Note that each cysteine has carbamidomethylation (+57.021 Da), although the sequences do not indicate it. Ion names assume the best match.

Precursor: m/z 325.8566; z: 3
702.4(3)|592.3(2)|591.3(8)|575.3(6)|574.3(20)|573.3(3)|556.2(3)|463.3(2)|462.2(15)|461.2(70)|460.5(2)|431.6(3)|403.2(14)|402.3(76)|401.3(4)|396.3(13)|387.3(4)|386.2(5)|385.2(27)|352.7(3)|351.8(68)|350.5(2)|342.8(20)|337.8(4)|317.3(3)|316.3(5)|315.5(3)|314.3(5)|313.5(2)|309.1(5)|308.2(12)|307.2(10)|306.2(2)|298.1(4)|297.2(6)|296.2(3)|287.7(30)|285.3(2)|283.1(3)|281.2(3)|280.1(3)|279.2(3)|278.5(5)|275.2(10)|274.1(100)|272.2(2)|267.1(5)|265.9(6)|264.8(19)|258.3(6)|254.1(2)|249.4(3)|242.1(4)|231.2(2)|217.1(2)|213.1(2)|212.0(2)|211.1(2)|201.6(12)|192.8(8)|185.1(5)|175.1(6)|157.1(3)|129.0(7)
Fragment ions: 175.1: y_1 +R, 274.1: y_2 +V, 402.3: y_3 +Q, 201.6: y_3++, 396.3: y_6++ +FEL, 185.1: b_2 +LA, 461.2: b_4 +FE, 574.3: b_5 +L, 287.7: b_5++, 702.4: b_6 +Q, 351.8: b_6++, 385.2: y_3-NH3, 342.8: b_6-H2O++, 386.2: y_3-NH3 13C, 403.2: y_3 13C, 462.2: b_4 13C, 575.3: b_5 13C
Leading candidate: LAFELQVR 99%
Modifications: none | Calculated mass: 974.5549 Da | Error: -7.1 ppm | Neutral mass: 974.548 Da | Order not shown by the fragments: L1-A2, F3-E4

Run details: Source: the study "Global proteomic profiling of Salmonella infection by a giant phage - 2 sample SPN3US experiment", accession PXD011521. Proteolysis: trypsin. What were the spectra measured on? LTQ Orbitrap Velos. Fragment masses are of low resolution, good to about 0.5 m/z.